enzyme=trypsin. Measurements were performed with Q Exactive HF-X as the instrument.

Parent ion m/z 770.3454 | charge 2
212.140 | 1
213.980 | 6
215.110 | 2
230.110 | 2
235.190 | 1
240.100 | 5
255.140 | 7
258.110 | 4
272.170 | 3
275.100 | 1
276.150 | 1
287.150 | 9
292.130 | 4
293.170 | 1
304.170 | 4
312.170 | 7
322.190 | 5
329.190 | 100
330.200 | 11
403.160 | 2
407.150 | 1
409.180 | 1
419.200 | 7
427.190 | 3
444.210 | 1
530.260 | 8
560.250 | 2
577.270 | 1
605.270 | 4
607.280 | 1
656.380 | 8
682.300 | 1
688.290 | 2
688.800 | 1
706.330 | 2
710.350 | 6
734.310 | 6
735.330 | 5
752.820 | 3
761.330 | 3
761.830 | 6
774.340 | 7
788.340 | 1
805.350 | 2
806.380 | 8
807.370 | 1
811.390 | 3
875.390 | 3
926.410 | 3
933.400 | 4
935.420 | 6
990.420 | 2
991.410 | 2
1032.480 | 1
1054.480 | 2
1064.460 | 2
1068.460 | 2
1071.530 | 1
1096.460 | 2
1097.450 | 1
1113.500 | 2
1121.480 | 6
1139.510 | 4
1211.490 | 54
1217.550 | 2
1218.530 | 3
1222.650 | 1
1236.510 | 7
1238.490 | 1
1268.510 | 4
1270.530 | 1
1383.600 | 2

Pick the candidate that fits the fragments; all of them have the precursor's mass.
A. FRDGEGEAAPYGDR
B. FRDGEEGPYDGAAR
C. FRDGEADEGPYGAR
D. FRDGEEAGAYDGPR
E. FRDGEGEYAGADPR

D, that is, FRDGEEAGAYDGPR. Matches (b and y ions) = 8 for A, 8 for B, 6 for C, 17 for D and 8 for E.

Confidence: confident, 99%
Peak assignments:
272.170: y2+
329.190: y3+
444.210: y4+
607.280: y5+
735.330: y7+
806.380: y8+
935.420: y9+
1064.460: y10+
1121.480: y11+
1236.510: y12+
304.170: b2+
419.200: b3+
605.270: b5+
734.310: b6+
805.350: b7+
933.400: b9+
1096.460: b10+
1211.490: b11+
1268.510: b12+
255.140: y2-NH3+
312.170: y3-NH3+
427.190: y4-NH3+
688.290: y13-NH3++
287.150: b2-NH3+
577.270: a5+
761.330: p-H2O++
761.830: p-NH3++
292.130: internal-GAY